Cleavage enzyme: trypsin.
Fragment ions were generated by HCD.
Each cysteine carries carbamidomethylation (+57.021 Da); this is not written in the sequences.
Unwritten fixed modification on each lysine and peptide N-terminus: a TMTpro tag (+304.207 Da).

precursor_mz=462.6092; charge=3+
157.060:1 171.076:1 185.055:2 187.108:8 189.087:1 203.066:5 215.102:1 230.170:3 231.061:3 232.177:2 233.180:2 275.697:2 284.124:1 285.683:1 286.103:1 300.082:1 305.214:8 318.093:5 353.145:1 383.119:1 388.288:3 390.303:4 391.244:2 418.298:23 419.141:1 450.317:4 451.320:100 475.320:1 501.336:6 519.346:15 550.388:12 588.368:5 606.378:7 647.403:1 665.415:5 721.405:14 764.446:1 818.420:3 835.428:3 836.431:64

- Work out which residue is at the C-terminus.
  Residue: lysine (K).

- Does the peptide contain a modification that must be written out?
  No, none to report.

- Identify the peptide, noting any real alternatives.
  LTSDDVK - high, 99%

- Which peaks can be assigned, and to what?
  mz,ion
171.076,internal TS-H2O
185.055,internal SD-H2O
187.108,internal DV-CO
189.087,internal TS
203.066,internal SD
215.102,internal DV
231.061,internal DD
275.697,y2++
300.082,internal SDD-H2O
305.214,cleaved tag
318.093,internal SDD
390.303,a1
418.298,b1
419.141,internal TSDD
451.320,y1
501.336,b2-H2O
519.346,b2
550.388,y2
588.368,b3-H2O
606.378,b3
647.403,y3-H2O
665.415,y3
721.405,b4
818.420,b5-H2O
836.431,b5

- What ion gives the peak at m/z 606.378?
  The peak at m/z 606.378 is the ion b3, which here means the first 3 residues (LTS), charge 1+.

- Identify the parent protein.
  Small ribosomal subunit protein uS15 (Rps13, P62301), residues 28 to 34.